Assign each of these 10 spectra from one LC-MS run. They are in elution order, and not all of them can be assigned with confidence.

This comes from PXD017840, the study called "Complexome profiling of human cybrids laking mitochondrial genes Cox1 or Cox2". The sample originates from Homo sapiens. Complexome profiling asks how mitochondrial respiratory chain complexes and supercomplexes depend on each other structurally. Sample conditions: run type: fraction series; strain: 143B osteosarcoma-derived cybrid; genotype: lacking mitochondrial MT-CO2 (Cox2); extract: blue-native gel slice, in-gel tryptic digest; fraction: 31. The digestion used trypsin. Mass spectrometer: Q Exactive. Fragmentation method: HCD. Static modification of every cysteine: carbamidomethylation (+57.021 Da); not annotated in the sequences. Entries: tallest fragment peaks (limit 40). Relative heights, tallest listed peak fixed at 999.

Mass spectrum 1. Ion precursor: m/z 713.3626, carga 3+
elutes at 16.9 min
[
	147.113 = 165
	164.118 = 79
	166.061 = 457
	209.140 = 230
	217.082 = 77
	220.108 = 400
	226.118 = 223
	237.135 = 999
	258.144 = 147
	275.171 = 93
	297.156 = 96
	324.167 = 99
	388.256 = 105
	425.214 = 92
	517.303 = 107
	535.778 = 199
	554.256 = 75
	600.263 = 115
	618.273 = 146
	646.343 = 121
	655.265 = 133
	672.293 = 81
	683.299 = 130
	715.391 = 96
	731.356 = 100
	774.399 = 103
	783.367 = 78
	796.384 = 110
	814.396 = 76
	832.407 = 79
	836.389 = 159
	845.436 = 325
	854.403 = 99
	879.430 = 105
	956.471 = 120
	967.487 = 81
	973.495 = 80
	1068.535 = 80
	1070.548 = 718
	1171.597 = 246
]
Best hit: VHSESDKAITPQAQEELQK
Assignment confidence: near certain
Modified residues: none
Intensity explained: 74%
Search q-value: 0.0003
Marked peaks:
147.113	y1+
209.140	a2+
217.082	int(SE)
226.118	int(PQ)
237.135	b2+
258.144	y2-NH3+
275.171	y2+
297.156	int(PQA)
324.167	b3+
388.256	y3+
425.214	int(PQAQ)
517.303	y4+
535.778	y9++
554.256	int(PQAQE)
646.343	y5+
655.265	b6+
683.299	int(PQAQEE)
774.399	y6+
783.367	b7+
836.389	b8-H2O+
845.436	y7+
854.403	b8+
956.471	y8-NH3+
967.487	b9+
973.495	y8+
1068.535	b10+
1070.548	y9+
1171.597	y10+

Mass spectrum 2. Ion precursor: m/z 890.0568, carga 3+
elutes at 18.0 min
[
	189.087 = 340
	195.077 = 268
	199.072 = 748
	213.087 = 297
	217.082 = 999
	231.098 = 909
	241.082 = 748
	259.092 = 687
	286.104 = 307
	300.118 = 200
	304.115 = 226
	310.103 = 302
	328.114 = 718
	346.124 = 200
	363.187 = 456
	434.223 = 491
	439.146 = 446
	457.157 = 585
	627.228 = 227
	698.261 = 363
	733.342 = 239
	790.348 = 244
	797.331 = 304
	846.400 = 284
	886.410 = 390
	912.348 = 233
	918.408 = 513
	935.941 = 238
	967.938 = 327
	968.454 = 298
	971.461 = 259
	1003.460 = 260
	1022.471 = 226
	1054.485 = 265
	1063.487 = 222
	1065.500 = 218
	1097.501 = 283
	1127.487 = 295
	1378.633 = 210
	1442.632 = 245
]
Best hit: EESESTAVGQAHSDISKDM(ox)SEASEK
Assignment confidence: near certain
Modified residues: oxidation on M19
Intensity explained: 76%
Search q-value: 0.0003
Marked peaks:
189.087	int(ST)
199.072	int(ES-H2O)
217.082	int(ES)
231.098	a2+
241.082	b2-H2O+
259.092	b2+
286.104	int(SES-H2O)
304.115	int(SES)
328.114	b3-H2O+
346.124	b3+
363.187	y3+
434.223	y4+
457.157	b4-H2O+
790.348	y14++
797.331	y7+
886.410	y17-CH4SO++
918.408	y17++
935.941	y18-CH4SO++
967.938	y18++
971.461	y19-CH4SO++
1003.460	y19++
1063.487	y10-CH4SO+
1065.500	y21-CH4SO++
1097.501	y21++
1127.487	y10+
1378.633	y13-CH4SO+
1442.632	y13+

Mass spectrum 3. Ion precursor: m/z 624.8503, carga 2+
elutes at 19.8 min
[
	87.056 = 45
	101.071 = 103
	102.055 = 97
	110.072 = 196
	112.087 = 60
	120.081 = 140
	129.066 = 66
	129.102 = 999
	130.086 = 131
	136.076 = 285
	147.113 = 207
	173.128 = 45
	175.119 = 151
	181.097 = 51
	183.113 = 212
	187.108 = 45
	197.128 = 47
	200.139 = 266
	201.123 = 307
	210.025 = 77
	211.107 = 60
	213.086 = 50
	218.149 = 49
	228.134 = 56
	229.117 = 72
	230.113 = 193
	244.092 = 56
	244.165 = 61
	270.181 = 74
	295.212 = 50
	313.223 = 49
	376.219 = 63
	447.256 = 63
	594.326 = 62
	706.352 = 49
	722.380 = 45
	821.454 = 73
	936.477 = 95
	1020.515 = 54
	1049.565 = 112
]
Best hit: AKLDVQFAGTAK
Assignment confidence: near certain
Modified residues: none
Intensity explained: 66%
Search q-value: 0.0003
Marked peaks:
101.071	imm Q
120.081	imm F
129.102	y1-H2O+
130.086	y1-NH3+
147.113	y1+
183.113	b2-NH3+
200.139	b2+
201.123	y2-NH3+
218.149	y2+
230.113	int(AGT)
295.212	b3-H2O+
313.223	b3+
376.219	y4+
447.256	y5+
594.326	y6+
722.380	y7+
821.454	y8+
936.477	y9+
1049.565	y10+

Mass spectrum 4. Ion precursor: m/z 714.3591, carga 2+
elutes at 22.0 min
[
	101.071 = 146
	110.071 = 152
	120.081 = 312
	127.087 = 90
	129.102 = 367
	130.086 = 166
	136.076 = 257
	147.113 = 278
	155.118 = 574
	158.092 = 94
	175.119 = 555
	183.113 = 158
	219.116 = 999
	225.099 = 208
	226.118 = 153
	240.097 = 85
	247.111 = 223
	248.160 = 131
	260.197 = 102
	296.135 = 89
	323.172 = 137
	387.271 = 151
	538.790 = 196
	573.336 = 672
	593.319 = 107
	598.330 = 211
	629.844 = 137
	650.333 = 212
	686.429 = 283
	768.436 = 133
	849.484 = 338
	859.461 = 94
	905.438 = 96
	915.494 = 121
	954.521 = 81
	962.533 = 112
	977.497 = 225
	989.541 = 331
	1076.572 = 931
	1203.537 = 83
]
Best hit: none found

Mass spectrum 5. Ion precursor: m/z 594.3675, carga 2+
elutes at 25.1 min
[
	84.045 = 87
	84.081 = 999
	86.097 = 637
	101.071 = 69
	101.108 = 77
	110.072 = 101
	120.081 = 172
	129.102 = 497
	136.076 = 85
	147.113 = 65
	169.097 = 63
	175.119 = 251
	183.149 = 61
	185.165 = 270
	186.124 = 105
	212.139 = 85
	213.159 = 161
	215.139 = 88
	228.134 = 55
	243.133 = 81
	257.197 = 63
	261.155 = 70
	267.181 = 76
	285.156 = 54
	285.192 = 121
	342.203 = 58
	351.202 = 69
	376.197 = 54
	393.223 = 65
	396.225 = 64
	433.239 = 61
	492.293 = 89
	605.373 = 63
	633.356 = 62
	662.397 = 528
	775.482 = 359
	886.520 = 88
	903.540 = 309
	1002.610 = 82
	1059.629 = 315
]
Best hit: KGVQLGLVAFR
Assignment confidence: near certain
Modified residues: none
Intensity explained: 79%
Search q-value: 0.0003
Marked peaks:
84.045	imm Q-NH3
84.081	imm K-NH3
86.097	imm L/I
101.071	imm Q
101.108	a1+
120.081	imm F
169.097	b2-NH3+
175.119	y1+
185.165	int(LV-CO)
186.124	b2+
213.159	int(LV)
228.134	int(VQ)
257.197	a3+
267.181	b3-H2O+
285.156	int(GVQ)
285.192	b3+
376.197	y3-NH3+
393.223	y3+
396.225	b4-NH3+
492.293	y4+
605.373	y5+
662.397	y6+
775.482	y7+
886.520	y8-NH3+
903.540	y8+
1002.610	y9+
1059.629	y10+

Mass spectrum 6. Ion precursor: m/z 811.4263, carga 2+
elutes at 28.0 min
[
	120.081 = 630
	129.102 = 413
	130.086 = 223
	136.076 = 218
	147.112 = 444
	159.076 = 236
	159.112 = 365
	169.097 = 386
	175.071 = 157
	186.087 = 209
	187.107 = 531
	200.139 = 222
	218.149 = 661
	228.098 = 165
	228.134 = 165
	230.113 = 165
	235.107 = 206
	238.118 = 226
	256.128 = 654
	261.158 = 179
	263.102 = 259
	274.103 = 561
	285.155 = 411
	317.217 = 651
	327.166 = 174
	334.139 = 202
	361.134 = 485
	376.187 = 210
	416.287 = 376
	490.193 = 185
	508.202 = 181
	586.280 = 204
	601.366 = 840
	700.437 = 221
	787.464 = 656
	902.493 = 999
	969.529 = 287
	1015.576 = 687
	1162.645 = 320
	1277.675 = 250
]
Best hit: no confident match

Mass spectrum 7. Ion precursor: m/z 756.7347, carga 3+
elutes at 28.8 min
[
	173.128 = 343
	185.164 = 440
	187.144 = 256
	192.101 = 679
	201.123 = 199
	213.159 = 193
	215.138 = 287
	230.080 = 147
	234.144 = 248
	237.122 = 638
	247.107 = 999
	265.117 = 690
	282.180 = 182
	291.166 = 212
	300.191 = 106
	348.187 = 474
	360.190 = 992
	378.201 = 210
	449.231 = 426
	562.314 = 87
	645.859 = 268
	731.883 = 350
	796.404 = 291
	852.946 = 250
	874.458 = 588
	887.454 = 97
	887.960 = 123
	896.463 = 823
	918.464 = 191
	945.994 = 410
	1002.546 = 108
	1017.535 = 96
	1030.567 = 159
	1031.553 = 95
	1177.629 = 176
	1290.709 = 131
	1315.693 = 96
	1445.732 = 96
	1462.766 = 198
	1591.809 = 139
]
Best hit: unknown

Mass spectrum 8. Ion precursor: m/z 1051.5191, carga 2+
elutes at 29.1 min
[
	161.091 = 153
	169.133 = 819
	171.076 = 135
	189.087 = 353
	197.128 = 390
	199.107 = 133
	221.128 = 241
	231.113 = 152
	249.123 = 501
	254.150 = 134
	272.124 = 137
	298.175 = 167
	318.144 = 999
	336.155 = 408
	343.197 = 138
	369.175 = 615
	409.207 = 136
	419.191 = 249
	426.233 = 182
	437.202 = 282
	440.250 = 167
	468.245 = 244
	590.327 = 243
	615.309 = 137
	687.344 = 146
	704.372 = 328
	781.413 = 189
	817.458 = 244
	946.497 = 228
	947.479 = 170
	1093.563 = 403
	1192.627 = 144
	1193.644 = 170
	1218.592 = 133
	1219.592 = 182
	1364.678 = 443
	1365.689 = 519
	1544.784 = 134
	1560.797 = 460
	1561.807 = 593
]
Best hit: none found

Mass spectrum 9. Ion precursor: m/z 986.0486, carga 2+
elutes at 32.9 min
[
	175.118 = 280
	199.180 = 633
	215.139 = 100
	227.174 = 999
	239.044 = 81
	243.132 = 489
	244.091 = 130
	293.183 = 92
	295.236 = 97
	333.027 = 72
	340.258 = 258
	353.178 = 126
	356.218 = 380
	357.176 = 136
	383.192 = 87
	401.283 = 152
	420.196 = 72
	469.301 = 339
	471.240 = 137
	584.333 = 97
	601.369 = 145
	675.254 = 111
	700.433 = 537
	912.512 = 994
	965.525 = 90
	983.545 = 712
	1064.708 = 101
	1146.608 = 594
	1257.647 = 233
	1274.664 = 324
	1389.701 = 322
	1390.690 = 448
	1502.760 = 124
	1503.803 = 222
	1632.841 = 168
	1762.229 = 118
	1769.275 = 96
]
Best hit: LLLELDQYAPDVAELIR
Assignment confidence: near certain
Modified residues: none
Intensity explained: 82%
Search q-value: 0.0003
Marked peaks:
175.118	y1+
199.180	a2+
215.139	int(LE-CO)
227.174	b2+
243.132	int(LE)
244.091	int(DQ)
340.258	b3+
356.218	int(LLE)
357.176	int(LDQ)
383.192	int(APDV)
401.283	y3+
469.301	b4+
471.240	int(LELD)
584.333	y5-NH3+
601.369	y5+
700.433	y6+
912.512	y8+
965.525	y9-H2O+
983.545	y9+
1146.608	y10+
1257.647	y11-NH3+
1274.664	y11+
1389.701	y12+
1502.760	y13+

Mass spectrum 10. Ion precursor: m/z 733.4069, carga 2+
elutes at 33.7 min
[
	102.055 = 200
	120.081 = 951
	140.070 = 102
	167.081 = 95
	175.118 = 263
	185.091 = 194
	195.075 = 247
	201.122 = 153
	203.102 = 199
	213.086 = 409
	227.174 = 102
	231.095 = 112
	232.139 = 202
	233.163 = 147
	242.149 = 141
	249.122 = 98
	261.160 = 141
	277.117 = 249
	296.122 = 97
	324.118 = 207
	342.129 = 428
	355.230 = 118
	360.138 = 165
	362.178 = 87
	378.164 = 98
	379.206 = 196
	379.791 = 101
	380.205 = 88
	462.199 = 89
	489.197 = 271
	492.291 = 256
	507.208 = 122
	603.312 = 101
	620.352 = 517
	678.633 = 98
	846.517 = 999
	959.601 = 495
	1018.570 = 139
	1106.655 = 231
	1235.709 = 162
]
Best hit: ETEFLLIQIFGR
Assignment confidence: near certain
Modified residues: none
Intensity explained: 81%
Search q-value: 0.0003
Marked peaks:
102.055	a1+
120.081	imm F
175.118	y1+
203.102	a2+
213.086	b2-H2O+
227.174	int(LL)
231.095	b2+
232.139	y2+
233.163	int(FL-CO)
242.149	int(IQ)
249.122	int(EF-CO)
261.160	int(FL)
277.117	int(EF)
342.129	b3-H2O+
355.230	int(LIQ)
360.138	b3+
362.178	y3-NH3+
378.164	int(TEF)
379.206	y3+
489.197	b4-H2O+
492.291	y4+
507.208	b4+
620.352	y5+
846.517	y7+
959.601	y8+
1106.655	y9+
1235.709	y10+